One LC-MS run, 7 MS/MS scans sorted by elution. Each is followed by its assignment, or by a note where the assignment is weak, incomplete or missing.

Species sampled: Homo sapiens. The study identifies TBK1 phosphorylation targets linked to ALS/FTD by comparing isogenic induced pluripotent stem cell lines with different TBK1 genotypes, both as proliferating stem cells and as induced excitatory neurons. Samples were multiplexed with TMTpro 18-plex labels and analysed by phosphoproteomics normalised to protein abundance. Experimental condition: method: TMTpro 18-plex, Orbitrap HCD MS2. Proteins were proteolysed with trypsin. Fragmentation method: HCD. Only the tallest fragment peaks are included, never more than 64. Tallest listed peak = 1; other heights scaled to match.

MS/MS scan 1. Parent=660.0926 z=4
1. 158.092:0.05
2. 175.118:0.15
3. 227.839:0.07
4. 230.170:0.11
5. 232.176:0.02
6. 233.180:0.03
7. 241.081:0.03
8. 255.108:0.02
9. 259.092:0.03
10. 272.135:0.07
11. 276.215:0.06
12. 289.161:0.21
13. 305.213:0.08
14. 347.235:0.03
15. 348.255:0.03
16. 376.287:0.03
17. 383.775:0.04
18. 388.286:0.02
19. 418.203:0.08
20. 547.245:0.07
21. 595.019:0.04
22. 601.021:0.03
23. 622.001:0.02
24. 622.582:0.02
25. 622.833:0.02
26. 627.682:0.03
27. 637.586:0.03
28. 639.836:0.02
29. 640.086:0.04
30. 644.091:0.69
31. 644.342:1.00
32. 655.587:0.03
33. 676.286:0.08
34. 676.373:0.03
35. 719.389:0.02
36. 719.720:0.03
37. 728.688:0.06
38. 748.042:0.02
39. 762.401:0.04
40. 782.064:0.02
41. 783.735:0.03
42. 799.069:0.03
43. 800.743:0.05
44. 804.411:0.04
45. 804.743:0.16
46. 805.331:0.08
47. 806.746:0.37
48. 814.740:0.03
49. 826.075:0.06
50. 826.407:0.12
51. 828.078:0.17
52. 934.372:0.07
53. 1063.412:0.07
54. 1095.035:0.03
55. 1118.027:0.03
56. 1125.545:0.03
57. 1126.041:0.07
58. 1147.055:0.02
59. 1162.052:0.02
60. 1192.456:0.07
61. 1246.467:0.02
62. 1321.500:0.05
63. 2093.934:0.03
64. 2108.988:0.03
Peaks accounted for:
175.12 y1
289.16 y2
418.20 y3
547.25 y4
676.29 y5
805.33 y6
934.37 y7
1063.41 y8
1192.46 y9
1321.50 y10
783.74 b11^3+
158.09 y1-17
272.14 y2-17
644.09 precursor-64^4+
655.59 precursor-18^4+
305.21 whole tag
644.34 precursor-64^4+ M+1
Sequences that fit:
1. [TMTpro]-M[Oxidation]K[TMTpro]K[TMTpro]EEEEEEEENR (prob. 99%)
Modified residues: a TMTpro tag on the N-terminus, oxidation on M1, a TMTpro tag on K2 and a TMTpro tag on K3
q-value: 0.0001
Source protein: Protein FAM177A1 (FAM177A1, Q8N128)
Protein's organism: Homo sapiens

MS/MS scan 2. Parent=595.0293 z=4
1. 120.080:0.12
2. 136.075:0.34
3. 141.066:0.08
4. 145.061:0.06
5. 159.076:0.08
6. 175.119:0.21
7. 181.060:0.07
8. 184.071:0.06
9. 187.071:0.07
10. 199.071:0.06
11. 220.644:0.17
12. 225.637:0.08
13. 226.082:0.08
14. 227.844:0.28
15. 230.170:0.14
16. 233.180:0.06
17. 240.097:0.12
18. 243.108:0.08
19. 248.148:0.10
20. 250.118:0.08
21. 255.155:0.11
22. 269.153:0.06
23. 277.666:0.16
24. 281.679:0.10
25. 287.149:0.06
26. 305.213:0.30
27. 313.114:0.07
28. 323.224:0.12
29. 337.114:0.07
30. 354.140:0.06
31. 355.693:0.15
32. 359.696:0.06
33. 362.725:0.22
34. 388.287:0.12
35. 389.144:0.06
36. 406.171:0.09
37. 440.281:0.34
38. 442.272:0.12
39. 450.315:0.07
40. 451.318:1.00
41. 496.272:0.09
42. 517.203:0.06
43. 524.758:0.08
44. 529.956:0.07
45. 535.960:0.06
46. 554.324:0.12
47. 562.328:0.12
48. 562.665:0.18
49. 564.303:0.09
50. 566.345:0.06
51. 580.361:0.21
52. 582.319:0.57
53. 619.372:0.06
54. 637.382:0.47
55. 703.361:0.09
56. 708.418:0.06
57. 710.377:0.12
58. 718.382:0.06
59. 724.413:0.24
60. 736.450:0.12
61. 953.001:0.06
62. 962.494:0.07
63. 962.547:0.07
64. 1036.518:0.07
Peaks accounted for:
451.32 y1
580.36 y2
637.38 y3
724.41 y4
582.32 b2
710.38 b3
281.68 y2-18^2+
619.37 y3-18
1036.52 y7-98
564.30 b2-18
554.32 a2
406.17 int. QNY
136.08 imm Y
305.21 whole tag
Sequences that fit:
1. [TMTpro]-NYQQNYQNS[Phospho]ESGEK[TMTpro] (prob. 85%)
2. [TMTpro]-NYQQNY[Phospho]QNSESGEK[TMTpro] (prob. 10%)
Modified residues: a TMTpro tag on the N-terminus, phosphorylation on S9 and a TMTpro tag on K14
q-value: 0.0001
Source protein: Y-box-binding protein 1 (YBX1, P67809)
Protein's organism: Homo sapiens

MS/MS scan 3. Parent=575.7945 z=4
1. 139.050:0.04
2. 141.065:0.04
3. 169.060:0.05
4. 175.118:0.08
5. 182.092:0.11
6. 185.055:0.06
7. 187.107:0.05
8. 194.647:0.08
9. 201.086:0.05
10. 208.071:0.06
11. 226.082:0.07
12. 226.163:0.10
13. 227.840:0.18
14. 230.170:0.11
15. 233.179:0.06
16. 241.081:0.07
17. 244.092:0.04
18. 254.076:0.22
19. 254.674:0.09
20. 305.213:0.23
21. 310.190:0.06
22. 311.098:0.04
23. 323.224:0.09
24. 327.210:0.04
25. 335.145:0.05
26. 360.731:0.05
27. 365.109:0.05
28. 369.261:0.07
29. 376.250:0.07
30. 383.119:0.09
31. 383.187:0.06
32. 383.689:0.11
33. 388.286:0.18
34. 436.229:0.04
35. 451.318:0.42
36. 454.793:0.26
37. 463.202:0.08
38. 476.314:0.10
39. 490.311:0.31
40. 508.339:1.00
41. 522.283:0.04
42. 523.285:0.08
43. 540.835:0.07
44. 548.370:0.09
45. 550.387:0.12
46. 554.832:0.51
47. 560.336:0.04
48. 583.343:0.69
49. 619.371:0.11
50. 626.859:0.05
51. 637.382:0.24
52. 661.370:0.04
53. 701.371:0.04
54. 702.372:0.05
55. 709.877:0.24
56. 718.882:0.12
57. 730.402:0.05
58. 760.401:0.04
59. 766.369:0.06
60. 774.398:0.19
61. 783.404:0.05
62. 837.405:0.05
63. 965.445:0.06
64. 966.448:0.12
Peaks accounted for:
451.32 y1
226.16 y1^2+
508.34 y2
254.67 y2^2+
637.38 y3
369.26 b1^2+
454.79 b3^2+
490.31 b4^2+
554.83 b5^2+
583.34 b6^2+
626.86 b7^2+
619.37 y3-18
310.19 y3-18^2+
661.37 b8-98^2+
718.88 b9-98^2+
783.40 b10-98^2+
201.09 int. AE
305.21 whole tag
Sequences that fit:
1. [TMTpro]-K[TMTpro]GNAEGSS[Phospho]DEEGK[TMTpro] (prob. 85%)
2. [TMTpro]-K[TMTpro]GNAEGS[Phospho]SDEEGK[TMTpro] (prob. 15%)
Modified residues: a TMTpro tag on the N-terminus, a TMTpro tag on K1, phosphorylation on S8 and a TMTpro tag on K13
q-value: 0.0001
Source protein: Hepatoma-derived growth factor (HDGF, P51858)
Protein's organism: Homo sapiens

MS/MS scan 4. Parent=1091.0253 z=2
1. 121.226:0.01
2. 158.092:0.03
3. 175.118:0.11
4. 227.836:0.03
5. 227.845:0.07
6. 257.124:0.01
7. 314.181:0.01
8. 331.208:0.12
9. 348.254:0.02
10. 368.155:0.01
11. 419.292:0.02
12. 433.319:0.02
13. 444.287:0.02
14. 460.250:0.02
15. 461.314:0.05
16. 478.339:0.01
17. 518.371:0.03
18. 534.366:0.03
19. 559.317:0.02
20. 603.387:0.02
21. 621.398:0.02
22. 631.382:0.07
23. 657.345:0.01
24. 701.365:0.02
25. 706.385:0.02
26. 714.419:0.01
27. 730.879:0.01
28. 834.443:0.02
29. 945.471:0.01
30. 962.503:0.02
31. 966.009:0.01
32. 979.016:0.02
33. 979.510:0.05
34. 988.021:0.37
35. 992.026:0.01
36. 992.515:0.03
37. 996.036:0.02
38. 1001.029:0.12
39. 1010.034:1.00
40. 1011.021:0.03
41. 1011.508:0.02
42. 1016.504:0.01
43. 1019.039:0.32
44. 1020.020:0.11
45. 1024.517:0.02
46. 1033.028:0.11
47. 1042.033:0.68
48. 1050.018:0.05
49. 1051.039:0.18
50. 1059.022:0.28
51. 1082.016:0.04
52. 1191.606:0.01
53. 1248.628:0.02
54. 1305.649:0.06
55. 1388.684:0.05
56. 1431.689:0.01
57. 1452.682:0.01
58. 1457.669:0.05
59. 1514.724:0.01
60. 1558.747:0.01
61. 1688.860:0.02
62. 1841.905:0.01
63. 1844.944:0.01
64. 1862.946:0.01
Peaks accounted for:
175.12 y1
331.21 y3
460.25 y4
559.32 y5
706.39 y6
834.44 y7
962.50 y8
1191.61 y10
1248.63 y11
1305.65 y12
1452.68 y13
461.31 b1
158.09 y1-17
314.18 y3-17
945.47 y8-17
1388.68 y13-64
631.38 b3-98
433.32 a1
534.37 a2
701.37 a3
1042.03 precursor-98^2+
1059.02 precursor-64^2+
1082.02 precursor-18^2+
Sequences that fit:
1. [TMTpro]-RTS[Phospho]M[Oxidation]GGTQQQFVEGVR (prob. 70%)
2. [TMTpro]-RT[Phospho]SM[Oxidation]GGTQQQFVEGVR (prob. 30%)
Source protein: Catenin beta-1 (CTNNB1, P35222)
Protein's organism: Homo sapiens

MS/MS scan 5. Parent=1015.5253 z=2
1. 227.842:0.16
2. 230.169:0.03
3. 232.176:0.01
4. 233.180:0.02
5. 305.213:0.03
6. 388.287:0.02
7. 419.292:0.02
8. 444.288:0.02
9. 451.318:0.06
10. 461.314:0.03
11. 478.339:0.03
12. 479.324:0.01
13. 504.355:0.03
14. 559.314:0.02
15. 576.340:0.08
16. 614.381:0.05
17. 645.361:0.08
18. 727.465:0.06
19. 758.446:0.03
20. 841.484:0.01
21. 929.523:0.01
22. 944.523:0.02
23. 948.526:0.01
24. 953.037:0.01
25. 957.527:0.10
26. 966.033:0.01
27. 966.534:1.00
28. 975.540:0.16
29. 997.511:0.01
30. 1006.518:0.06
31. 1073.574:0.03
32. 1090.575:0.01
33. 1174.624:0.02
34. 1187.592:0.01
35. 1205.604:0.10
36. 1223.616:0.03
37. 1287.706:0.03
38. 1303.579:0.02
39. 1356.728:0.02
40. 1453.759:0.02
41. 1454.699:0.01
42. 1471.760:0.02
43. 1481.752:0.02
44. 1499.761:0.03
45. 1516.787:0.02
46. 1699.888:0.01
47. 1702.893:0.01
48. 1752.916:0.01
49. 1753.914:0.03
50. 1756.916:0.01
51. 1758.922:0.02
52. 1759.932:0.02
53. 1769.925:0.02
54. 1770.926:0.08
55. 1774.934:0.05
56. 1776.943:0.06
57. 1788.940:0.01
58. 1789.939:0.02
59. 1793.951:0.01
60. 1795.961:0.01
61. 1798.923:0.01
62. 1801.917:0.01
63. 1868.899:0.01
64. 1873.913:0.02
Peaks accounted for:
451.32 y1
614.38 y2
727.47 y3
929.52 y5
1073.57 y7
1174.62 y8
1287.71 y9
1454.70 y10
461.31 b1
576.34 b2
1303.58 b9
1356.73 y10-98
1471.76 y11-98
559.31 b2-17
645.36 b3-98
758.45 b4-98
1090.58 b8-98
1205.60 b9-98
1481.75 b11-98
966.53 precursor-98^2+
1006.52 precursor-18^2+
305.21 whole tag
Sequences that fit:
1. [TMTpro]-RDS[Phospho]LTGSSDLYK[TMTpro] (prob. 99%)
Modified residues: a TMTpro tag on the N-terminus, phosphorylation on S3 and a TMTpro tag on K12
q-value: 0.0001
Source protein: Pumilio homolog 1 (PUM1, Q14671)
Protein's organism: Homo sapiens

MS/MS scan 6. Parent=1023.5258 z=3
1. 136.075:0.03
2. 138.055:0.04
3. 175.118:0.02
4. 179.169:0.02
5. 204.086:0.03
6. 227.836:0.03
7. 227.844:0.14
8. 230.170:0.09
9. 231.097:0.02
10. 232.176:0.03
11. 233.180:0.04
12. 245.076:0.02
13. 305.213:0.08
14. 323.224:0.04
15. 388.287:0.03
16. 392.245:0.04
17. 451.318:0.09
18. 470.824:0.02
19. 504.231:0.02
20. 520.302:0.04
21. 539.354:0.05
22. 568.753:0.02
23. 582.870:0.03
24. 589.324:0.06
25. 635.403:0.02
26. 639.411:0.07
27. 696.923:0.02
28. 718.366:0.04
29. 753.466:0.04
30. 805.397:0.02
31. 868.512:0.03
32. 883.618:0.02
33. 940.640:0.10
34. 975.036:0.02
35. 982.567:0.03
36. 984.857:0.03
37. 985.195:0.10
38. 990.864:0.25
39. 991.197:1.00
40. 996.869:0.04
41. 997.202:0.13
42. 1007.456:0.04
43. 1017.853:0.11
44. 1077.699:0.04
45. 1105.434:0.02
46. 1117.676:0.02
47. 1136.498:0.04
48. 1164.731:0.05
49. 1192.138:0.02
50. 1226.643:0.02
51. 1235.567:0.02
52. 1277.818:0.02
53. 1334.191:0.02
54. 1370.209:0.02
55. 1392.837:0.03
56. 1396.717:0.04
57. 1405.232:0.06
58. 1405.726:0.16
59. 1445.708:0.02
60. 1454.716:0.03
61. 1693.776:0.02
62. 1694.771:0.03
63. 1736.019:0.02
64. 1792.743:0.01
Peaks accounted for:
451.32 y1
883.62 y2
940.64 y3
470.82 y3^2+
1077.70 y4
539.35 y4^2+
1164.73 y5
582.87 y5^2+
1277.82 y6
639.41 y6^2+
1392.84 y7
696.92 y7^2+
753.47 y8^2+
1736.02 y10
868.51 y10^2+
982.57 y12^2+
392.25 b1
520.30 b2
1105.43 b7
589.32 b3-98
718.37 b4-98
805.40 b5-98
1007.46 b7-98
1136.50 b8-98
1235.57 b9-98
1693.78 b13-98
990.86 precursor-98^3+
1017.85 precursor-17^3+
305.21 whole tag
1694.77 b13-98 M+1
Sequences that fit:
1. [TMTpro]-SQS[Phospho]ESSDEVTELDLSHGK[TMTpro]K[TMTpro] (prob. 90%)
2. [TMTpro]-SQSES[Phospho]SDEVTELDLSHGK[TMTpro]K[TMTpro] (prob. 10%)
Modified residues: a TMTpro tag on the N-terminus, phosphorylation on S3, a TMTpro tag on K18 and a TMTpro tag on K19
Source protein: C2 domain-containing protein 5 (C2CD5, Q86YS7)
Protein's organism: Homo sapiens

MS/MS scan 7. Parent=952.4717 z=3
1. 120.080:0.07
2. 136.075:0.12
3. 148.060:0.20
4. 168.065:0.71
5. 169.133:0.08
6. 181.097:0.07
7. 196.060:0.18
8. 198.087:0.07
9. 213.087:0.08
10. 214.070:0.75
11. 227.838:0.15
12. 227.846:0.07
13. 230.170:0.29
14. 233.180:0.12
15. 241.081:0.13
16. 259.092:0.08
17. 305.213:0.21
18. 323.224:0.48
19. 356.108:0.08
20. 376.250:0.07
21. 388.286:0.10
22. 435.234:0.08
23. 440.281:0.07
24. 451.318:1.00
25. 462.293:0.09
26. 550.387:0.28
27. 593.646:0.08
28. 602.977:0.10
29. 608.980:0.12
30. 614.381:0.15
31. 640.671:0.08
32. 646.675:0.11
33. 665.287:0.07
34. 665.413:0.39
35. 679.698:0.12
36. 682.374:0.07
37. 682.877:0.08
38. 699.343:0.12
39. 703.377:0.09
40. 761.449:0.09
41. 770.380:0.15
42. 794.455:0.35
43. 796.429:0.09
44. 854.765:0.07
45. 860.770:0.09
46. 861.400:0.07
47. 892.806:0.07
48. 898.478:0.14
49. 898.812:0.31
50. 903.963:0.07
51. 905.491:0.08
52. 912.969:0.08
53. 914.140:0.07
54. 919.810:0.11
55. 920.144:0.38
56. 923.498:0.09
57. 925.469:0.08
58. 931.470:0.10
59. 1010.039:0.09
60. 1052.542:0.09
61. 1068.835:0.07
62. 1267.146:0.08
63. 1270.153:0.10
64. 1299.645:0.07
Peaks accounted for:
451.32 y1
614.38 y2
761.45 y3
376.25 b1
462.29 b3^2+
682.37 b7-98^2+
796.43 b9-98^2+
925.47 b11-98^2+
919.81 precursor-98^3+
120.08 imm F
136.08 imm Y
305.21 whole tag
682.88 b7-98^2+ M+1
Sequences that fit:
1. [TMTpro]-AK[TMTpro]DQNES[Phospho]LDEEM[Oxidation]FYK[TMTpro] (prob. 99%)
Modified residues: a TMTpro tag on the N-terminus, a TMTpro tag on K2, phosphorylation on S7, oxidation on M12 and a TMTpro tag on K15
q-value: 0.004
Source protein: Fermitin family homolog 2 (FERMT2, Q96AC1)
Protein's organism: Homo sapiens